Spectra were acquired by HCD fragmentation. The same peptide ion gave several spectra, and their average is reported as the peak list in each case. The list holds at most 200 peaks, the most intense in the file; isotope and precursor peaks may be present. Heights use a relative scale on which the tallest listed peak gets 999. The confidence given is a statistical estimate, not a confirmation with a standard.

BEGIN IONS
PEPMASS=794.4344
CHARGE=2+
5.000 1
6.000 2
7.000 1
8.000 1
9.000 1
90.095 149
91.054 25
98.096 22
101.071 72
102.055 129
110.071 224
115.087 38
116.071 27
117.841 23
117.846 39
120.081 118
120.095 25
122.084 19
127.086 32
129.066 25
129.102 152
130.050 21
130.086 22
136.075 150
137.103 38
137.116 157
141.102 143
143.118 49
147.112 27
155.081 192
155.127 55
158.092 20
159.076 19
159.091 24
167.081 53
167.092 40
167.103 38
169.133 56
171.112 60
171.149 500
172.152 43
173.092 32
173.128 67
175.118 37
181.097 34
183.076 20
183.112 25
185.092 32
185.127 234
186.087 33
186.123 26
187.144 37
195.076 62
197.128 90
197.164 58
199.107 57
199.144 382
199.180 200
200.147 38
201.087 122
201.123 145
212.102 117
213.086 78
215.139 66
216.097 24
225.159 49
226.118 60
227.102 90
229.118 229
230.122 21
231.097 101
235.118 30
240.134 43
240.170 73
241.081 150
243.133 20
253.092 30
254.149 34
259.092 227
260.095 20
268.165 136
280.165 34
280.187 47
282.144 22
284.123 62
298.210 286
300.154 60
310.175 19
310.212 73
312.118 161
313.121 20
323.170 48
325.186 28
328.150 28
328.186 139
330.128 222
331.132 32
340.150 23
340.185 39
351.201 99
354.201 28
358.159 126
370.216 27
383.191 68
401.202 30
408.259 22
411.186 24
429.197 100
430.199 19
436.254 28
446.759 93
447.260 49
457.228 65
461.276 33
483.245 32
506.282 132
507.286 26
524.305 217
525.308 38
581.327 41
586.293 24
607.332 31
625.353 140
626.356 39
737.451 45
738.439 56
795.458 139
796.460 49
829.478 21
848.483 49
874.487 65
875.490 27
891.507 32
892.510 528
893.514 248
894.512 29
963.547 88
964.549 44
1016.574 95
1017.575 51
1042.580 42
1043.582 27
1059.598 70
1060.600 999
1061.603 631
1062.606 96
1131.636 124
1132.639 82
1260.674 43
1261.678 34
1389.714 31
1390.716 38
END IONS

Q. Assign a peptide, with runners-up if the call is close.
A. VVEEAPAPGITPELR[Label:13C(6)15N(4)] - 99%

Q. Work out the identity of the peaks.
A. 102.055: imm. E; 127.086: int. PG-28; 143.118: int. GI-28; 155.081: int. PG; 171.112: int. GI; 171.149: a2; 172.152: a2 13C; 173.092: int. EA-28; 181.097: int. TP-18; 183.076: int. EA-18; 185.127: y1; 187.144: int. IT-28; 197.128: int. IT-18; 199.107: int. TP; 199.144: b2; 200.147: b2 13C; 201.087: int. EA; 201.123: int. VE-28; 215.139: int. IT; 226.118: int. APG; 227.102: int. PE; 229.118: int. VE; 230.122: int. VE 13C; 231.097: int. EE-28; 240.134: int. APA; 241.081: int. EE-18; 243.133: int. EL; 259.092: int. EE; 260.095: int. EE 13C; 268.165: int. PGI; 298.210: y2; 310.175: b3-18; 312.118: int. EEA-18; 313.121: int. EEA-18 13C; 323.170: int. PAPG; 328.150: int. TPE; 328.186: b3; 330.128: int. EEA; 331.132: int. EEA 13C; 340.150: int. VEE-18; 340.185: int. PEL; 358.159: int. VEE; 429.197: int. VEEA; 430.199: int. VEEA 13C; 436.254: int. PAPGI; 446.759: y8^2; 447.260: y8^2 13C; 457.228: b4; 524.305: y4; 525.308: y4 13C; 625.353: y5; 626.356: y5 13C; 738.439: y6; 892.510: y8; 893.514: y8 13C; 894.512: y8 13C2; 1042.580: y10-18; 1043.582: y10-18 13C; 1060.600: y10; 1061.603: y10 13C; 1062.606: y10 13C2; 1131.636: y11; 1132.639: y11 13C; 1260.674: y12; 1261.678: y12 13C; 1389.714: y13; 1390.716: y13 13C

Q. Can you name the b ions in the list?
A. b2, b3 and b4.